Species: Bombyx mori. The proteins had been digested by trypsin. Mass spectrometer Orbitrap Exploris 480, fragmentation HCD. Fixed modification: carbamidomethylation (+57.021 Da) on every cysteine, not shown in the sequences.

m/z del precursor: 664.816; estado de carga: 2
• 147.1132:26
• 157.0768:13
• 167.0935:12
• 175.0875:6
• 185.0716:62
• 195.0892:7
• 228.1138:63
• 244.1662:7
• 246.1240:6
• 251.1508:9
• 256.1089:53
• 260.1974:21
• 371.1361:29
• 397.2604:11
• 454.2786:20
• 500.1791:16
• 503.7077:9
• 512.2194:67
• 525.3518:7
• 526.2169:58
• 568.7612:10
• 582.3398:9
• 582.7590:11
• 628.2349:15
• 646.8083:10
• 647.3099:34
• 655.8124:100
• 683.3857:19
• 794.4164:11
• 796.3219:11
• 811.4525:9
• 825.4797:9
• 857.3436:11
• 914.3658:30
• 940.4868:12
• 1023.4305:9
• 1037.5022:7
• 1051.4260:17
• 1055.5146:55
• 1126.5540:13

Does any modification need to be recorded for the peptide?
Yes, namely oxidation on W1.

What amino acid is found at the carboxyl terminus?
K = lysine.

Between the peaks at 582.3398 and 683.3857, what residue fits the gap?
The separation is 101.0459, consistent with threonine (T) at residue mass 101.0477.

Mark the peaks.
mz,ion
655.81,prec-H2O 2+
526.22,b9-H2O 2+
1055.51,y9
256.11,b2-H2O
914.37,b8-H2O
371.14,b3-H2O
147.11,y1
260.20,y2
454.28,y4
683.39,y6
1051.43,b9-H2O
500.18,b4-H2O
628.23,b5-H2O
1126.55,y10
167.09,GH-CO internal
940.49,y8
397.26,y3
794.42,y7-NH3
582.76,b10-H2O 2+
857.34,b7-H2O
251.15,HI internal
811.45,y7
582.34,y5
1037.50,y9-H2O
195.09,GH internal
175.09,a1
246.12,a2

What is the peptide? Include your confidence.
  W(ox)ADEQTQGHIK: highly likely

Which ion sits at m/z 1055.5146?
It is y9 at m/z 1055.5146: the last 9 residues (DEQTQGHIK), charge 1+.

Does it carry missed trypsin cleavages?
Count: 0.

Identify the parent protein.
Antichymotrypsin-1 (Q03383), residues 157 to 167 (other genes whose proteins hold it: 1).

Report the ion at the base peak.
Ion prec-H2O 2+ is the peak at m/z 655.8124: the whole peptide after loss of water.